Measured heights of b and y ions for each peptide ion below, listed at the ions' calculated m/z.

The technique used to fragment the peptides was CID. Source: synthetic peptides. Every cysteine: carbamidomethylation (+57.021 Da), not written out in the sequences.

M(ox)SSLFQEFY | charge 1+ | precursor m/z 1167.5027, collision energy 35
[329.150,2] "y2"
[435.191,4] "b4"
[458.192,3] "y3"
[582.259,12] "b5"
[586.251,18] "y4"
[710.318,23] "b6"
[733.319,23] "y5"
[839.360,87] "b7"
[846.403,10] "y6"
[933.435,18] "y7"
[986.429,100] "b8"
[1020.467,1] "y8"

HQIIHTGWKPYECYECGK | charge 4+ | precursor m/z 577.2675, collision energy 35
[190.108,1] "b3²⁺"
[204.134,10] "y2"
[244.138,7] "b6³⁺"
[247.107,12] "y4²⁺"
[263.145,6] "b7³⁺"
[266.125,15] "b2"
[315.180,53] "b5²⁺"
[325.172,9] "b8³⁺"
[364.165,43] "y3"
[365.703,30] "b6²⁺"
[379.209,12] "b3"
[394.214,15] "b7²⁺"
[400.221,16] "b10³⁺"
[408.654,12] "y6²⁺"
[445.190,21] "y10³⁺"
[454.575,9] "b11³⁺"
[473.176,33] "y7²⁺"
[487.254,42] "b8²⁺"
[492.293,90] "b4"
[493.208,51] "y4"
[497.589,19] "b12³⁺"
[507.216,17] "y11³⁺"
[526.224,2] "y12³⁺"
[551.301,100] "b9²⁺"
[554.707,42] "y8²⁺"
[559.906,72] "y13³⁺"
[599.828,65] "b10²⁺"
[603.234,54] "y9²⁺"
[605.592,47] "y14³⁺"
[629.352,22] "b5"
[643.287,20] "y15³⁺"
[648.302,5] "b15³⁺"
[656.271,66] "y5"
[667.281,23] "y10²⁺"
[680.982,56] "y16³⁺"
[681.359,56] "b11²⁺"
[701.645,23] "b16³⁺"
[720.652,31] "b17³⁺"
[723.668,62] "y17³⁺"
[730.399,17] "b6"
[745.881,24] "b12²⁺"
[760.321,20] "y11²⁺"
[787.421,3] "b7"
[788.832,51] "y12²⁺"
[816.302,68] "y6"
[825.896,11] "b13²⁺"
[839.355,71] "y13²⁺"
[907.428,11] "b14²⁺"
[907.885,11] "y14²⁺"
[945.344,31] "y7"
[964.427,1] "y15²⁺"
[971.949,11] "b15²⁺"
[1205.460,20] "y9"
[1333.555,1] "y10"

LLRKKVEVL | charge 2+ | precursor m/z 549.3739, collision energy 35
[227.175,1] "b2"
[231.170,2] "y2"
[256.189,1] "b4²⁺"
[294.192,1] "y5²⁺"
[320.237,1] "b5²⁺"
[358.239,1] "y6²⁺"
[369.771,3] "b6²⁺"
[383.277,2] "b3"
[434.292,14] "b7²⁺"
[436.290,1] "y7²⁺"
[459.281,1] "y4"
[483.827,100] "b8²⁺"
[492.832,15] "y8²⁺"
[511.371,3] "b4"
[587.376,1] "y5"
[639.466,5] "b5"
[715.471,1] "y6"
[738.535,6] "b6"
[867.577,6] "b7"
[871.572,1] "y7"
[966.646,1] "b8"
[984.656,1] "y8"